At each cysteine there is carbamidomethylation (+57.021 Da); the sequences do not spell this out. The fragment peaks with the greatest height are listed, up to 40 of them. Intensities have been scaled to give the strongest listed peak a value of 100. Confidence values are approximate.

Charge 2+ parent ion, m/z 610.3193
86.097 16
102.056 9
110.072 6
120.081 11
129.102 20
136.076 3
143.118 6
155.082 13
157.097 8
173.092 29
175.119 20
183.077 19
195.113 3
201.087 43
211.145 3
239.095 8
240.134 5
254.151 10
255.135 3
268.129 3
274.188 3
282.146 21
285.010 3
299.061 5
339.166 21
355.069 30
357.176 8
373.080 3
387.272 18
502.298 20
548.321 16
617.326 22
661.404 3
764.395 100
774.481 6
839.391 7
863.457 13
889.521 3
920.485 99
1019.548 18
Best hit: EAVGVFDDLVR
Probability: 0.99
Modified residues: none; Chemical formula: C54H86N14O18; Explained intensity: 79%; Bonds covered: 9 of 10; Species: Verticillium dahliae
Labelled peaks:
* 86.10 = imm. L/I
* 102.06 = a1
* 120.08 = imm. F
* 129.10 = internal VG-CO
* 157.10 = internal VG
* 173.09 = a2
* 175.12 = y1
* 183.08 = b2-H2O
* 201.09 = b2
* 274.19 = y2
* 282.15 = b3-H2O
* 339.17 = b4-H2O
* 357.18 = b4
* 387.27 = y3
* 502.30 = y4
* 617.33 = y5
* 764.40 = y6
* 863.46 = y7
* 920.49 = y8
* 1019.55 = y9

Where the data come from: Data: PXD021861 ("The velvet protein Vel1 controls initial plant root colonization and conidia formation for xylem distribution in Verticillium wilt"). organism=Verticillium dahliae JR2. Conditions of this sample: strain: JR2; material: mycelium; medium: potato dextrose medium; time: 72 h growth; extract: GFP-Trap affinity pull-down. The peptides come from proteins digested with trypsin. Recorded on Q Exactive HF. Multiply charged fragments may be listed at their singly charged m/z, since the data were charge-deconvoluted.